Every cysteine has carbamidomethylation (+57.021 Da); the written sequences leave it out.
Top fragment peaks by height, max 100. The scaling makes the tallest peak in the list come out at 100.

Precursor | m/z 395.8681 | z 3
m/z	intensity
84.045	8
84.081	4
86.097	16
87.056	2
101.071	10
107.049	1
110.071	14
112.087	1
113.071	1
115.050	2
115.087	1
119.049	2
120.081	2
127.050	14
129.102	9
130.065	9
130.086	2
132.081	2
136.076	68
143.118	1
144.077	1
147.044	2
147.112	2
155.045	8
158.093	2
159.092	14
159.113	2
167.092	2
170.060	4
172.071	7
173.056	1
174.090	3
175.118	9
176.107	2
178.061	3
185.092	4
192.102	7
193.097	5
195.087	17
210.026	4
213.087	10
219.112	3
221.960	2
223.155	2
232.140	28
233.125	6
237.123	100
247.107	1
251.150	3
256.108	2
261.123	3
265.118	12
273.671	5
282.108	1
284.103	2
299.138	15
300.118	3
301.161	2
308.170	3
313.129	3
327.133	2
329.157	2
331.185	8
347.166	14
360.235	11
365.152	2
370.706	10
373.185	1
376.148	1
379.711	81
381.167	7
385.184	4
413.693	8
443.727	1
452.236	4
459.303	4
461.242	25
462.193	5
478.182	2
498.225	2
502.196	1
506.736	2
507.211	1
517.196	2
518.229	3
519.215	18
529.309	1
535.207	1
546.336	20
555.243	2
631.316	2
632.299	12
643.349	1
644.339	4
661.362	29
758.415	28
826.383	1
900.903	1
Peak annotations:
- y1, 175.12
- y2, 232.14
- y3, 360.24
- y4, 459.30
- y5, 546.34
- y5++, 273.67
- y6, 661.36
- y6++, 331.19
- y7, 758.42
- y7++, 379.71
- y8++, 461.24
- b2, 265.12
- y1-NH3, 158.09
- y5-NH3, 529.31
- y6-H2O, 643.35
- y6-NH3, 644.34
- y7-H2O++, 370.71
- y8-H2O++, 452.24
- b2-H2O, 247.11
- a2, 237.12
- internal PD-CO, 185.09
- internal PD, 213.09
- internal YP, 261.12
- internal PDS-H2O, 282.11
- internal YY-CO, 299.14
- internal PDS, 300.12
- internal YY, 327.13
- internal YPD, 376.15
- imm(K-NH3), 84.08
- imm(R-NH3), 112.09
- imm(Y), 136.08
Putative peptide: TYYPDSVKGR, probability 0.99
PTMs: none | Monoisotopic mass: 1184.5826 Da | Mass error: -0.1 ppm | Matched intensity: 62% | Cleavages seen: 8 of 9 | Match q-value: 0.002 | Order not shown by the fragments: T1-Y2

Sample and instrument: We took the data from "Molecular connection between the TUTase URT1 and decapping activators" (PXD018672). organism=Arabidopsis thaliana. The proteins underwent trypsin digestion.